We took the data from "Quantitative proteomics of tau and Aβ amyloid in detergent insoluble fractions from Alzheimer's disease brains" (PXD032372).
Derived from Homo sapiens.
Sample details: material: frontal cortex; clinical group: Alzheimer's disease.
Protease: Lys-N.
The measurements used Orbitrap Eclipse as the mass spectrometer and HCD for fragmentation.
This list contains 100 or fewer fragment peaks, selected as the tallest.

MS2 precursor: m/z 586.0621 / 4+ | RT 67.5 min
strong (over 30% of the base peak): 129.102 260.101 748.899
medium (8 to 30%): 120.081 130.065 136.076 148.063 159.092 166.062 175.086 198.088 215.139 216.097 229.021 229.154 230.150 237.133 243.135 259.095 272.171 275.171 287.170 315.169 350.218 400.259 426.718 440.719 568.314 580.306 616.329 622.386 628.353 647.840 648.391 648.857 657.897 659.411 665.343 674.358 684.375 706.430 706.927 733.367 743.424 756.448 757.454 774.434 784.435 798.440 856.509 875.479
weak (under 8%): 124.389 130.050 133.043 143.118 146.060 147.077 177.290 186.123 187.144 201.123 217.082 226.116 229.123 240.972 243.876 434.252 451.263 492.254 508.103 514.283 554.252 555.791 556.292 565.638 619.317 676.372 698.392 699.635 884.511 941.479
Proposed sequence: KWKPPMIDNPSYQGIWKPR 90%
Elemental formula: C110H165N29O26S; Backbone bonds with an ion: 7 of 18; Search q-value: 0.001; From protein: Calnexin (CANX, P27824); Residues: 382-400; Protein's organism: Homo sapiens; Neutral mass: 2340.219 Da; Order not fixed by the main ion series: K1-N9, P10-S11, I15-W16, P18-R19
Peak labels: 136.076 -> imm. Y, 159.092 -> imm. W, 272.171 -> y2, 350.218 -> y5++, 400.259 -> y3, 434.252 -> y7-NH3++, 555.791 -> b9++, 556.292 -> b9++ iso1, 616.329 -> y10++, 647.840 -> b11++, 756.448 -> y6, 884.511 -> y7, 941.479 -> y16-NH3++